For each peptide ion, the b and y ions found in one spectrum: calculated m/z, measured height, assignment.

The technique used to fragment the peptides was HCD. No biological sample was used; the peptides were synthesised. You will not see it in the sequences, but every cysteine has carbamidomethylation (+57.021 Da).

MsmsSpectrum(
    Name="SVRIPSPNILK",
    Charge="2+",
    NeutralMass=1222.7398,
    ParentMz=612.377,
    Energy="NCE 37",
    mz=np.array([147.113,187.108,260.197,320.692,343.209,369.219,373.281,426.240,456.293,482.782,584.377,640.378,768.461,851.473,881.545,964.557,1077.641]),
    intensity=np.array([280,50,240,10,100,110,30,200,80,70,30,310,70,999,10,270,120]),
    assignment=["y1","b2","y2","b6^2","b3","b7^2","y3","b8^2","b4","b9^2","y5","b6","y7","b8","y8","b9","b10"]
)

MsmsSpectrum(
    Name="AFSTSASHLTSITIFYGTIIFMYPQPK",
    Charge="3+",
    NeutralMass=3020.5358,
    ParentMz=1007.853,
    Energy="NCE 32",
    mz=np.array([147.113,219.113,244.166,306.145,372.224,469.277,632.340,652.828,709.370,763.381,782.904,789.353,902.437,910.449,1003.484,1023.533,1090.516,1136.617,1203.600,1237.665,1294.686,1304.648,1389.696,1417.732,1457.750,1564.801,1604.818]),
    intensity=np.array([140,130,999,50,30,839,380,190,30,250,60,60,140,400,190,470,180,100,110,70,190,200,30,160,60,110,30]),
    assignment=["y1","b2","y2","b3","y3","y4","y5","b13^2","b14^2","y6","b15^2","b8","b9","y7","b10","y8","b11","y9","b12","y10","y11","b13","b25^2","b14","y12","b15","y13"]
)

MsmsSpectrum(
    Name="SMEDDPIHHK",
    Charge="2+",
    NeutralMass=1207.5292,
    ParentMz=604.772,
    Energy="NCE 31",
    mz=np.array([147.113,219.080,284.172,316.187,348.122,373.701,421.231,431.214,463.149,495.736,531.719,534.315,561.256,578.176,631.367,675.229,746.394,788.313,861.421,925.372,990.464,1062.431]),
    intensity=np.array([160,639,330,100,150,40,310,60,80,250,20,40,200,130,999,40,270,50,420,110,759,100]),
    assignment=["y1","b2","y2","y5^2","b3","y6^2","y3","y7^2","b4","y8^2","b9^2","y4","y9^2","b5","y5","b6","y6","b7","y7","b8","y8","b9"]
)

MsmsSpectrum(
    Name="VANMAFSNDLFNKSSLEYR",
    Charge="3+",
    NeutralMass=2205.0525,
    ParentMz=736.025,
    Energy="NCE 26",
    mz=np.array([171.113,175.119,285.156,338.182,416.196,467.225,487.233,498.759,572.293,580.309,628.835,634.302,667.341,686.349,726.851,743.370,754.373,786.886,860.420,882.468,895.939,961.459,996.511,1018.481,1053.999,1143.579,1256.663]),
    intensity=np.array([170,20,330,80,70,20,70,20,30,20,40,20,40,20,10,70,90,370,919,30,999,320,50,440,170,40,20]),
    assignment=["b2","y1","b3","y2","b4","y3","b5","y8^2","y9^2","y4","y10^2","b6","y5","y11^2","b13^2","y12^2","y6","y13^2","y14^2","y7","y15^2","y16^2","y8","y17^2","y18^2","y9","y10"]
)

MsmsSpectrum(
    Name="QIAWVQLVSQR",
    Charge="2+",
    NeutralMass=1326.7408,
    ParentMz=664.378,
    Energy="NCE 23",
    mz=np.array([175.119,242.150,303.178,313.187,365.714,390.210,415.248,489.278,499.266,508.288,543.806,598.335,600.348,602.362,726.393,730.421,829.489,839.477,938.546,1015.568,1086.605,1199.690]),
    intensity=np.array([50,480,70,320,10,669,40,340,180,160,90,190,10,300,50,989,909,80,120,519,999,20]),
    assignment=["y1","b2","y2","b3","y6^2","y3","y7^2","y4","b4","y8^2","y9^2","b5","y10^2","y5","b6","y6","y7","b7","b8","y8","y9","y10"]
)

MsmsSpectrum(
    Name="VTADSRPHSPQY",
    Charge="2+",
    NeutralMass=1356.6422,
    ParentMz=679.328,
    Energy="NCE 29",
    mz=np.array([182.081,201.123,310.140,387.187,407.193,432.720,476.236,486.238,494.225,524.762,543.752,579.270,588.791,629.794,630.321,727.373,728.336,864.432,884.437,951.464,971.469,1086.496,1157.533,1258.581]),
    intensity=np.array([20,280,100,70,999,30,110,160,250,100,40,210,709,360,310,10,110,250,20,470,100,80,200,50]),
    assignment=["y1","b2","y2","b4","y3","b8^2","b9^2","y8^2","y4","b10^2","y9^2","y10^2","b11^2","y11^2","b6","b7","y6","b8","y7","b9","y8","y9","y10","y11"]
)

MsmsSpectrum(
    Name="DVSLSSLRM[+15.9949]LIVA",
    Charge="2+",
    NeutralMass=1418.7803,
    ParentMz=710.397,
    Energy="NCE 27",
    mz=np.array([189.123,215.103,302.135,302.207,415.219,429.738,502.251,503.255,559.797,616.339,665.874,718.428,831.512,858.468,918.544,1118.587,1205.692,1231.672]),
    intensity=np.array([715,242,168,53,74,21,63,999,662,452,116,74,42,53,95,662,84,725]),
    assignment=["y2","b2","b3","y3","b4","b8^2","b5","b9^2","b10^2","b11^2","b12^2","y6","y7","b8","y8","b10","y11","b11"]
)

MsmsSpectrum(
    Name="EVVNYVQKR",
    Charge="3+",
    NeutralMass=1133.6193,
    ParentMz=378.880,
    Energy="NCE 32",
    mz=np.array([175.119,229.118,265.674,303.214,347.206,404.227,431.272,453.761,530.341,693.404,807.447]),
    intensity=np.array([310,30,50,150,250,340,699,130,999,669,400]),
    assignment=["y1","b2","y4^2","y2","y5^2","y6^2","y3","y7^2","y4","y5","y6"]
)

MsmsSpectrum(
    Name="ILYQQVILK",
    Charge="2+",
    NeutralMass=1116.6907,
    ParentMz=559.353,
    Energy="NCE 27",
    mz=np.array([147.113,227.175,260.197,373.281,390.239,446.269,472.349,502.811,518.297,600.408,646.356,728.466,745.424,858.508,891.530,971.592,1004.614]),
    intensity=np.array([50,310,60,40,30,230,30,80,10,100,10,200,60,30,999,20,190]),
    assignment=["y1","b2","y2","y3","b3","y7^2","y4","y8^2","b4","y5","b5","y6","b6","b7","y7","b8","y8"]
)

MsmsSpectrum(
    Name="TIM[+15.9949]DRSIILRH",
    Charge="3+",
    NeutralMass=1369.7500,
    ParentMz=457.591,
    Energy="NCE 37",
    mz=np.array([156.077,215.139,269.677,312.178,425.262,447.785,505.299,538.346,578.816,608.348,633.302,635.358,651.430,720.334,738.462,833.419]),
    intensity=np.array([938,184,41,102,449,550,347,449,999,41,41,163,102,82,184,41]),
    assignment=["y1","b2","y4^2","y2","y3","y7^2","y8^2","y4","y9^2","b10^2","b5","y10^2","y5","b6","y6","b7"]
)